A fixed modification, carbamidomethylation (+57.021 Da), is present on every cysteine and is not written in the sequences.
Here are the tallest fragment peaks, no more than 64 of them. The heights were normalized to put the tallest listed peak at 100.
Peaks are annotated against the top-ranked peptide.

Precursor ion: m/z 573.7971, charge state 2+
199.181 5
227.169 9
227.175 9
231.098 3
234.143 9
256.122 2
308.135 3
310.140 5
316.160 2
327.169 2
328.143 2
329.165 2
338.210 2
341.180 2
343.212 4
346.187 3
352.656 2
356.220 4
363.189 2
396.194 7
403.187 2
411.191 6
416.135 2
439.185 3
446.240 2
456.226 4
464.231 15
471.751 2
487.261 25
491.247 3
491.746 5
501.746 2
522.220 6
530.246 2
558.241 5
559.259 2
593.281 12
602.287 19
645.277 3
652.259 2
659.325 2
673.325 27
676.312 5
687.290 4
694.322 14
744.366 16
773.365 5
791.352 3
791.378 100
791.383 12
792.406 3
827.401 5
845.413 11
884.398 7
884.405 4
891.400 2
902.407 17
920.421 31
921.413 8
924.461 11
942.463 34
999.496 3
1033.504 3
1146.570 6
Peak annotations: 234.143 is y2 +SK, 363.189 is y3 +E, 464.231 is y4 +T, 593.281 is y5 +E, 694.322 is y6 +T, 791.378 is y7 +P, 396.194 is y7^2, 920.421 is y8 +E, 1033.504 is y9 +I, 227.175 is b2 +LI, 356.220 is b3 +E, 676.312 is y6-18, 773.365 is y7-18, 902.407 is y8-18, 338.210 is b3-18, 199.181 is a2, 231.098 is internal-TE, 558.241 is internal-PTETE, 645.277 is internal-PTETES
Possible identities:
  LIEPTETESK, probability 0.99
Mods: none
Monoisotopic mass: 1145.5816 Da
Mass error: -1.7 ppm
Share of listed intensity explained: 47%
Cleavages seen: 8 of 9
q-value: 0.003
Protein: Probable glycine dehydrogenase (decarboxylating) subunit 2 (gcvPB, Q9A354)
Position in protein: 454-463
Observed mass: 1145.580 Da
Specificity: one end was not made by the enzyme

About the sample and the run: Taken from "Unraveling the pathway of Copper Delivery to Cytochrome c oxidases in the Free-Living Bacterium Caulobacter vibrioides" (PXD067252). The sample was prepared from Caulobacter vibrioides NA1000. The sample: strain: NA1000; material: whole cells. The sample was digested using trypsin. Note that the instrument was timsTOF Pro.